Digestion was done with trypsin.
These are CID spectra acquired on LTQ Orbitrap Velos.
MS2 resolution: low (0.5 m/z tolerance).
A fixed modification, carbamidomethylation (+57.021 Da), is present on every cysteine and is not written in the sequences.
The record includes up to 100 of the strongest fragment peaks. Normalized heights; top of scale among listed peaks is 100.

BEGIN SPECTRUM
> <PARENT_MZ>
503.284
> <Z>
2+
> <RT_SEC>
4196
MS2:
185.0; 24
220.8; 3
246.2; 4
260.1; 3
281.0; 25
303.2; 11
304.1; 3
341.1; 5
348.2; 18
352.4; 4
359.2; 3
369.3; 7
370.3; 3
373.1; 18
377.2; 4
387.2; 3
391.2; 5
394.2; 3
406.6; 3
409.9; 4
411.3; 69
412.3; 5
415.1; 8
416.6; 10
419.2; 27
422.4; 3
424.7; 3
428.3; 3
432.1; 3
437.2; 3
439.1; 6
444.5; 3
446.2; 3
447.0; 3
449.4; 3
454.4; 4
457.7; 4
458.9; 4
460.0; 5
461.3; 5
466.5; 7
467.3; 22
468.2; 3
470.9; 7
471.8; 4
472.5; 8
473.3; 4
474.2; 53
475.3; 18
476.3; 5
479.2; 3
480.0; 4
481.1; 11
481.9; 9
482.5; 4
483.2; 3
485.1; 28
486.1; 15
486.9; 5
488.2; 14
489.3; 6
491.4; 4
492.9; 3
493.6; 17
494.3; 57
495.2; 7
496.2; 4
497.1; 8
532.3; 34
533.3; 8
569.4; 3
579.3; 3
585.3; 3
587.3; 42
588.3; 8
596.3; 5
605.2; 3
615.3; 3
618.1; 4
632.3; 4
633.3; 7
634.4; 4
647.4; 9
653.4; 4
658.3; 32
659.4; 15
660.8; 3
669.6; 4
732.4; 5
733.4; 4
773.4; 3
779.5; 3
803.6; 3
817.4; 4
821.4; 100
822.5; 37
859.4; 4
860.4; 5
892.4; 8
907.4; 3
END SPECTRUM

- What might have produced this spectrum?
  {"LAYAITPEK": "almost certain, 99%"}

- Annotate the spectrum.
  y3	373.1
y4	474.2
y5	587.3
y6	658.3
y7	821.4
y7++	411.3
y8	892.4
b2	185.0
b3	348.2
b4	419.2
b5	532.3
b6	633.3
b8	859.4
b6-H2O	615.3
prec-H2O++	494.3
y4 isotope	475.3
b5 isotope	533.3
y5 isotope	588.3
b6 isotope	634.4
y6 isotope	659.4
y7 isotope	822.5

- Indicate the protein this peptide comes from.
  Sodium-dependent dopamine transporter (Slc6a3, Q61327), residues 590 to 598.